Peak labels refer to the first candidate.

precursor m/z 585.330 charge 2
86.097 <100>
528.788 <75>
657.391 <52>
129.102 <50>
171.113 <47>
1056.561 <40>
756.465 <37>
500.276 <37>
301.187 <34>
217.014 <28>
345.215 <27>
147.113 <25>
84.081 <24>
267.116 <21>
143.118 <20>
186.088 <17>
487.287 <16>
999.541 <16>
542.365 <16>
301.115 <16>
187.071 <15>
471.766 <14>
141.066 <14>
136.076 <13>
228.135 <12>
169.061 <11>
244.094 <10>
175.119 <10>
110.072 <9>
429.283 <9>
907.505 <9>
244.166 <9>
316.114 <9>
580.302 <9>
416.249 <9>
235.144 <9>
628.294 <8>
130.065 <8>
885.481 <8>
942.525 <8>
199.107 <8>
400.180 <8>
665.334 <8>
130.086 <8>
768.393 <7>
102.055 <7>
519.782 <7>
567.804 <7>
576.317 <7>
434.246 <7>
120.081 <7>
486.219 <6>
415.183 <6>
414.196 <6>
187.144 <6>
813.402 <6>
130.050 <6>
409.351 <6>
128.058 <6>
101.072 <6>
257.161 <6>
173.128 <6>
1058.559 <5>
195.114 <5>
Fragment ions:
y1 +K	147.113
y2 +P	244.166
y3 +G	301.187
y4 +K	429.283
y5 +L	542.365
y6 +D	657.391
y7 +V	756.465
y9 +GE	942.525
y9^2	471.766
y10 +G	999.541
y10^2	500.276
y11 +G	1056.561
y11^2	528.788
b2 +LG	171.113
b3 +G	228.135
b5 +GE	414.196
b7 +VD	628.294
y1-18	129.102
y1-17	130.086
y8-18^2	434.246
y11-18^2	519.782
a2	143.118
internal GE-18	169.061
internal GE	187.071
internal GGE	244.094
internal GGGE	301.115
imm. K-17	84.081
imm. L/I	86.097
imm. E	102.055
Candidate: LGGGEVDLKGPK
Est. probability: 0.99
Runners-up: none close
Modifications: none; Chemical formula: C51H88N14O17; Calculated mass: 1168.6452 Da; Share of listed intensity explained: 68%; Backbone bonds with an ion: 10 of 11; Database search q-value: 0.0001; Protein match: AHNAK nucleoprotein (Ahnak, E9Q616); Location: 4715-4726; Precursor neutral mass: 1168.645 Da; Residues whose order the peaks leave open: G4-E5

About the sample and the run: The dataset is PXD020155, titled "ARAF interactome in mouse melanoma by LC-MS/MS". Sample species: Mus musculus. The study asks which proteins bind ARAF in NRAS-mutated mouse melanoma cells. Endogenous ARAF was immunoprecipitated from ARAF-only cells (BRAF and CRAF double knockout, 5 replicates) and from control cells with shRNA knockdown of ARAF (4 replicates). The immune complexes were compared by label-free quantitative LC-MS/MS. Experimental condition: strain: NRAS-mutated mouse melanoma cells; material: cultured melanoma cells; medium: HAM F-12 with 10% fetal bovine serum; extract: anti-ARAF immunoprecipitation, on-bead tryptic digest. Cleaved with trypsin. Data were collected with HCD fragmentation on Q Exactive HF-X.